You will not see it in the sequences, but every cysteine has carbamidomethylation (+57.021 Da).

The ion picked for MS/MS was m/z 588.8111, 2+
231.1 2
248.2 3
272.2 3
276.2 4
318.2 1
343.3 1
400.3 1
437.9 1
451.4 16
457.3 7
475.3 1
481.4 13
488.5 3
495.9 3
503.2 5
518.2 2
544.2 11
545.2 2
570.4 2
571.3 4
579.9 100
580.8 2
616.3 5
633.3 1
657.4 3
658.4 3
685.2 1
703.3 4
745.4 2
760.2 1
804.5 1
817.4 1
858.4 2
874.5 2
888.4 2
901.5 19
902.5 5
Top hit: QFPFLSGGAPR
Reliability: 99%
PTMs: none; Theoretical neutral mass: 1175.6087 Da; Intensity explained: 79%; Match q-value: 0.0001; Residues the ladder does not order: Q1-F2, P3-F4, G7-A9, P10-R11
Fragment assignments: a2 = 248.2, y2 = 272.2, b2 = 276.2, y9(2+) = 451.4, y5 = 457.3, b4-17 = 503.2, y6 = 544.2, y6 M+1 = 545.2, parent-18(2+) = 579.9, b5-17 = 616.3, b5 = 633.3, y7 = 657.4, b6-17 = 703.3, y9 = 901.5, y9 M+1 = 902.5

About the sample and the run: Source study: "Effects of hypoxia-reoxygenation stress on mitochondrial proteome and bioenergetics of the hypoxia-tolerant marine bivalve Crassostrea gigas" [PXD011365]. The sample under study is from Magallana gigas. Sample details: material: gill mitochondria; extract: phosphoprotein-enriched mitochondrial proteins. Protease for the digest: trypsin. Fragment masses are of low resolution, good to about 0.5 m/z.